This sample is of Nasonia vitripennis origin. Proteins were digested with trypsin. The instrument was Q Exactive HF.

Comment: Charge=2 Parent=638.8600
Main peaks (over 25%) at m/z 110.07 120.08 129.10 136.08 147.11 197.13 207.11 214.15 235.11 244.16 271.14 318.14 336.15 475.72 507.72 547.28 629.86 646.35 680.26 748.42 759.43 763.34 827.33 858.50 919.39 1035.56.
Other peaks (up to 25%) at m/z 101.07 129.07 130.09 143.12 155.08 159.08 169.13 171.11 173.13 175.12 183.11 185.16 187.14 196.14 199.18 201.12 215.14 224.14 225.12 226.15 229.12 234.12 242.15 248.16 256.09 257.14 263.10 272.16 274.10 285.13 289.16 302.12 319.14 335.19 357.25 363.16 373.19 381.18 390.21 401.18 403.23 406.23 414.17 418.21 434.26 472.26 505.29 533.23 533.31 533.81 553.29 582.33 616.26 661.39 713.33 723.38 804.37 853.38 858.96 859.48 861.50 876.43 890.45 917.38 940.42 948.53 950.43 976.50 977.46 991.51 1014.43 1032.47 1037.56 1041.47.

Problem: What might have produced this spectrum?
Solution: QISSLSGVASSIK, probability 99%

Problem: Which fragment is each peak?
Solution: 101.07 -> a1 | 129.10 -> y1-H2O | 130.09 -> y1-NH3 | 147.11 -> y1 | 214.15 -> a2 | 224.14 -> b2-H2O | 225.12 -> b2-NH3 | 242.15 -> b2 | 434.26 -> y4 | 505.29 -> y5 | 629.86 -> precursor-H2O++ | 661.39 -> y7 | 748.42 -> y8 | 861.50 -> y9 | 948.53 -> y10 | 1035.56 -> y11
Probable second peptide in the scan: VGNFVLVANNTK [z=2] - 248.16 -> y2 | 271.14 -> b3 | 418.21 -> b4 | 547.28 -> y5 | 646.35 -> y6 | 759.43 -> y7 | 858.50 -> y8